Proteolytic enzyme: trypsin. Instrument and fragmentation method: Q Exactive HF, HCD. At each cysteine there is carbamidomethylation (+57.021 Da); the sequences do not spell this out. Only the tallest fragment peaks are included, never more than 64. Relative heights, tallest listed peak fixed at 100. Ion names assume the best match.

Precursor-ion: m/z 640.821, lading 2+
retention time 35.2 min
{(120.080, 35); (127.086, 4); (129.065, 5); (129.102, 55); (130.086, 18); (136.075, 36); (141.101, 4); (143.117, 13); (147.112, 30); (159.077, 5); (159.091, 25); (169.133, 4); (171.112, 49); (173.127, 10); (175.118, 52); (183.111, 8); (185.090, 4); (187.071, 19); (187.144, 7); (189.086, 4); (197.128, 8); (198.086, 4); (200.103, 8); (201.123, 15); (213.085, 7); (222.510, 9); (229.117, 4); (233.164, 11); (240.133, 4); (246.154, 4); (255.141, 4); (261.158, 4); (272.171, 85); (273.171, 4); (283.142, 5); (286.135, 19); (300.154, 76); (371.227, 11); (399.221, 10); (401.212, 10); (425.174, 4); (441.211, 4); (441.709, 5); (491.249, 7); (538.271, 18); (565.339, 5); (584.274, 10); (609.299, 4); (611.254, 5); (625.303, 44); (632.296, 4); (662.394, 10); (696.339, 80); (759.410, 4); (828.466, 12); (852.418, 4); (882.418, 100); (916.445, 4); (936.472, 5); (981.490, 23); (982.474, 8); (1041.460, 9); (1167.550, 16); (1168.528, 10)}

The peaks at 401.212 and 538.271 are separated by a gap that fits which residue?
That is a gap of 137.059, so it matches histidine (H) (residue mass 137.059).

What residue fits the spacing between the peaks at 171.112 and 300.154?
The observed gap, 129.042, agrees with the residue mass of glutamate (E), 129.043.

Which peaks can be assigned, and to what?
143.117 is a2; 159.077 is int AS; 159.091 is imm W; 171.112 is b2; 175.118 is y1; 187.071 is int GE; 201.123 is int EV-CO; 229.117 is int EV; 255.141 is y2-NH3; 272.171 is y2; 300.154 is b3; 371.227 is a4; 399.221 is b4; 401.212 is y3; 425.174 is int ASHE; 441.709 is y7++; 491.249 is y8++; 538.271 is y4; 584.274 is y10++; 625.303 is y5; 696.339 is y6; 882.418 is y7; 981.490 is y8; 1167.550 is y10

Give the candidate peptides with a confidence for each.
IGEVWASHEPR
P(correct): 99%
Other candidates: none